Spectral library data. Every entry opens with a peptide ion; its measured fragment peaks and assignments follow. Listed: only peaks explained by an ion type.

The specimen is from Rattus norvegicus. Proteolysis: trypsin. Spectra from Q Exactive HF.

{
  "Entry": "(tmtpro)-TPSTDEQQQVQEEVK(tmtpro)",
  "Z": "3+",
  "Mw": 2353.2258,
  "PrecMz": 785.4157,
  "ions": {"200.1392": [5, "internal QV-CO"],"217.0816": [5, "internal TD"],"228.1341": [10, "internal QV"],"240.0977": [30, "internal EQ-H2O"],"245.0766": [10, "internal DE"],"257.1241": [25, "internal QQ"],"258.1084": [16, "internal EQ"],"305.2141": [8, "intact tag"],"356.1927": [5, "internal QQV"],"369.1400": [8, "internal QEE-H2O"],"378.2670": [5, "a1"],"387.1508": [8, "internal QEE"],"401.1663": [9, "internal PSTD"],"406.2617": [91, "b1"],"451.3195": [100, "y1"],"530.2082": [6, "internal PSTDE"],"550.3880": [58, "y2"],"590.3464": [30, "b3"],"658.2674": [8, "internal PSTDEQ"],"661.4203": [8, "y3-H2O"],"673.3833": [12, "b4-H2O"],"679.4304": [49, "y3"],"691.3940": [37, "b4"],"788.4102": [11, "b5-H2O"],"790.4622": [12, "y4-H2O"],"806.4204": [81, "b5"],"808.4732": [59, "y4"],"907.4680": [9, "a6"],"917.4528": [8, "b6-H2O"],"918.5207": [21, "y5-H2O"],"919.5057": [28, "y5-NH3"],"935.4626": [90, "b6"],"936.5317": [52, "y5"],"1035.5227": [8, "a7"],"1035.6003": [26, "y6"],"1045.5095": [10, "b7-H2O"],"1063.5219": [79, "b7"],"1173.5640": [11, "b8-H2O"],"1191.5809": [55, "b8"],"1301.6202": [10, "b9-H2O"],"1319.6390": [47, "b9"],"1401.6847": [5, "b10-NH3"],"1418.7080": [23, "b10"]}
}
Est. probability: 0.99

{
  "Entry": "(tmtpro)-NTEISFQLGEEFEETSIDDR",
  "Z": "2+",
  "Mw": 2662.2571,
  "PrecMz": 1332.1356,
  "ions": {"158.0923": [1, "y1-NH3"],"175.1189": [18, "y1"],"273.1194": [1, "y2-NH3"],"290.1459": [24, "y2"],"305.2145": [3, "intact tag"],"388.1468": [1, "y3-NH3"],"391.2624": [1, "a1"],"405.1730": [3, "y3"],"419.2573": [9, "b1"],"492.3100": [2, "a2"],"518.2565": [2, "y4"],"520.3051": [5, "b2"],"605.2879": [3, "y5"],"621.3530": [4, "a3"],"631.3372": [1, "b3-H2O"],"649.3477": [24, "b3"],"706.3367": [9, "y6"],"734.4368": [4, "a4"],"762.4316": [19, "b4"],"817.3643": [2, "y7-H2O"],"831.4526": [3, "b5-H2O"],"835.3792": [7, "y7"],"849.4630": [11, "b5"],"964.4205": [3, "y8"],"968.5372": [3, "a6"],"978.5204": [5, "b6-H2O"],"996.5323": [7, "b6"],"1096.5959": [3, "a7"],"1111.4907": [8, "y9"],"1124.5908": [15, "b7"],"1222.5239": [1, "y10-H2O"],"1237.6748": [8, "b8"],"1240.5325": [7, "y10"],"1294.6970": [2, "b9"],"1369.5771": [2, "y11"],"1408.5774": [1, "y12-H2O"],"1423.7408": [3, "b10"],"1426.5973": [16, "y12"],"1539.6812": [10, "y13"],"1552.7802": [3, "b11"],"1650.7196": [4, "y14-NH3"],"1667.7406": [5, "y14"],"1699.8483": [1, "b12"],"1814.8073": [5, "y15"],"1828.8932": [1, "b13"],"1883.8254": [1, "y16-H2O"],"1901.8400": [12, "y16"],"2014.9249": [5, "y17"],"2143.9641": [2, "y18"],"2245.0105": [2, "y19"],"2663.2639": [100, "parent"]}
}
Est. probability: 0.99